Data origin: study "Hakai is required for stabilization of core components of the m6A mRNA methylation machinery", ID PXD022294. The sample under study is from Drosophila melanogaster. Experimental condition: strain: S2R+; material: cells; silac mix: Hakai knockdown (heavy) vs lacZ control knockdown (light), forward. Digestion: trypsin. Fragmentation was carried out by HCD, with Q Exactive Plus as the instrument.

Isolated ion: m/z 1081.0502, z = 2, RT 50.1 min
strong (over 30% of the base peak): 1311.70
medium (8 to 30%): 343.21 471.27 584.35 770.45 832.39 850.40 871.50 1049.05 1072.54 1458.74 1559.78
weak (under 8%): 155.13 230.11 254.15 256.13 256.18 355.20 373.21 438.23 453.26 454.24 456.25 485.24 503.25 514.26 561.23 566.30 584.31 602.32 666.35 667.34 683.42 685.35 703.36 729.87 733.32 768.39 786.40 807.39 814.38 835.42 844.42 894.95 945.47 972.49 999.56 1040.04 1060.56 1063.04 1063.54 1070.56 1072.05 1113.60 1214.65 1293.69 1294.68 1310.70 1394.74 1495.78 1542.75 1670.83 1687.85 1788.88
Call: VTATTQTM(ox)PTNQTSVIQSTK(+8)
ID confidence: 99%
Other contenders: n/a
PTMs: oxidation on M8 and a heavy SILAC label on K20 | Molecular formula: C82[13C]6H153N23[15N]2O35S | Calculated monoisotopic mass: 2160.0824 Da | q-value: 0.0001 | Residues whose order the peaks leave open: V1-A3
What each peak is:
155.13  y1
230.11  internal TQ
254.15  b3-H2O
256.18  y2
343.21  y3
355.20  b4-H2O
373.21  b4
453.26  y4-H2O
454.24  y4-NH3
456.25  b5-H2O
471.27  y4
584.31  b6-H2O
584.35  y5
602.32  b6
683.42  y6
685.35  b7-H2O
703.36  b7
729.87  y13²⁺
770.45  y7
786.40  b8-CH4SO
832.39  b8-H2O
835.42  y15-H2O²⁺
844.42  y15²⁺
850.40  b8
871.50  y8
894.95  y16²⁺
945.47  y17²⁺
972.49  y18-NH3²⁺
999.56  y9
1049.05  prec-CH4SO²⁺
1072.05  prec-H2O²⁺
1072.54  prec-NH3²⁺
1113.60  y10
1214.65  y11
1293.69  y12-H2O
1294.68  y12-NH3
1311.70  y12
1394.74  y13-CH4SO
1458.74  y13
1495.78  y14-CH4SO
1542.75  y14-NH3
1559.78  y14
1670.83  y15-NH3
1687.85  y15
1788.88  y16